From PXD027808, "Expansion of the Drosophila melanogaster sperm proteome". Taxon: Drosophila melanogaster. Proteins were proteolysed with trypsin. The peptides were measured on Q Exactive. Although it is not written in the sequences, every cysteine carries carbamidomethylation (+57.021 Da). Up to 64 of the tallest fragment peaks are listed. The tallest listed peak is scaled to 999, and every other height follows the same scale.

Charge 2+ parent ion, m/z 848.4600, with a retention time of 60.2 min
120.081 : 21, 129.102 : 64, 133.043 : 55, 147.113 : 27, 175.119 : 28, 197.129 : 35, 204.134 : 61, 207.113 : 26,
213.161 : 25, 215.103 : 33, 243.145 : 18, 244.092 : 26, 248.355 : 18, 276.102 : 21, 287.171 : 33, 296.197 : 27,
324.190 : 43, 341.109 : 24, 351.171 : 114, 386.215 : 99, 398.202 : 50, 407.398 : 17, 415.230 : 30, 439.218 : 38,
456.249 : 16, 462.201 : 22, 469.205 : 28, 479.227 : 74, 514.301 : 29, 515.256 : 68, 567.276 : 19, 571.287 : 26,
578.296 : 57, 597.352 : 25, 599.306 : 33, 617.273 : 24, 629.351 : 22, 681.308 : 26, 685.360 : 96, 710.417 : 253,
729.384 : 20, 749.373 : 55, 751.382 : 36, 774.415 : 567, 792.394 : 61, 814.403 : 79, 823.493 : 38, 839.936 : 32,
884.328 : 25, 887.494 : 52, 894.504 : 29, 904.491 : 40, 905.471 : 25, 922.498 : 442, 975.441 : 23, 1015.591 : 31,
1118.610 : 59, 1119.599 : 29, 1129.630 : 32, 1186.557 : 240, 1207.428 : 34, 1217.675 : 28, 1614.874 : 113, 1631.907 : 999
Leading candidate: [Gln->pyro-Glu]-QLVDQNKIPVVQM[Oxidation]GK [secure]
Calculated monoisotopic mass: 1694.9025 Da
Error: +1.7 ppm
Bond coverage: 11 of 14
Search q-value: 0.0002
Assigned peaks: y1 147.113, y2 204.134, y3 351.171, y4 479.227, y5 578.296, y7 774.415, y8 887.494, y9 1015.591, y10 1129.630, y11++ 629.351, b3 324.190, b4 439.218, b5 567.276, b6 681.308, b8 922.498, b10 1118.610, b11 1217.675, y1-H2O 129.102, y3-CH4SO 287.171, y4-CH4SO 415.230, y4-NH3 462.201, y5-CH4SO 514.301, y7-CH4SO 710.417, y11-CH4SO++ 597.352, b2-H2O 207.113, b7-NH3 792.394, b8-H2O 904.491, b8-NH3 905.471, a2 197.129, a3 296.197, a8 894.504, prec-NH3++ 839.936, int(LV) 213.161, int(VD) 215.103, int(NK) 243.145, int(DQ) 244.092, int(QM[Oxidation]) 276.102, int(PVVQM[Oxidation]) 571.287